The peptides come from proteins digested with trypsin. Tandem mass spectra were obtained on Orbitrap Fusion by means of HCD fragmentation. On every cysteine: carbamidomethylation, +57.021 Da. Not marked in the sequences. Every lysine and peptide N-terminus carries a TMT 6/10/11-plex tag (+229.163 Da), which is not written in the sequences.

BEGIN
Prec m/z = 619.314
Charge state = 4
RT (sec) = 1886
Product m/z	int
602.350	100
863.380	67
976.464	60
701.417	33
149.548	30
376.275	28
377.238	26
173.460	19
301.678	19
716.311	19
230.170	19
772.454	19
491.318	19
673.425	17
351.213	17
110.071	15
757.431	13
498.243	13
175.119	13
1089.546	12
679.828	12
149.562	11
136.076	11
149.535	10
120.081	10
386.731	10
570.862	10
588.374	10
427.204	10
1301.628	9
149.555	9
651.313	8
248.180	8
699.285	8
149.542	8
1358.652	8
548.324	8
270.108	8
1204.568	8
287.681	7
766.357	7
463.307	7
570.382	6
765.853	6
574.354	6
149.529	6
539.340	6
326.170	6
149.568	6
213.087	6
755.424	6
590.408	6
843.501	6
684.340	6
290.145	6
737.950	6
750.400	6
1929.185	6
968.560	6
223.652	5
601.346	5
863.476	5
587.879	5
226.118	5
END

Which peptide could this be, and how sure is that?
FPQVAATGDGPDIIFW[+31.9898]AHDR - fairly confident

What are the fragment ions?
110.071 Imm-H | 120.081 Imm-F | 175.119 y1 | 213.087 internal PD | 226.118 internal PQ | 230.170 intact tag | 270.108 internal DGP | 290.145 y2 | 326.170 internal PDI | 377.238 b1 | 427.204 y3 | 498.243 y4 | 574.354 a3 | 602.350 b3 | 651.313 y10 2+ | 673.425 a4 | 679.828 y11 2+ | 699.285 y5-NH3 | 701.417 b4 | 716.311 y5 | 755.424 b5-NH3 | 765.853 y13 2+ | 766.357 y13 2+ isotope | 772.454 b5 | 863.380 y6 | 976.464 y7 | 1089.546 y8 | 1204.568 y9 | 1301.628 y10 | 1358.652 y11

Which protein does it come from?
Maltose/maltodextrin-binding periplasmic protein (malE, P0AEX9, Escherichia coli), residues 73 to 92.

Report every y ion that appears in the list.
y1, y2, y3, y4, y5, y6, y7, y8, y9, y10, y11 and y13.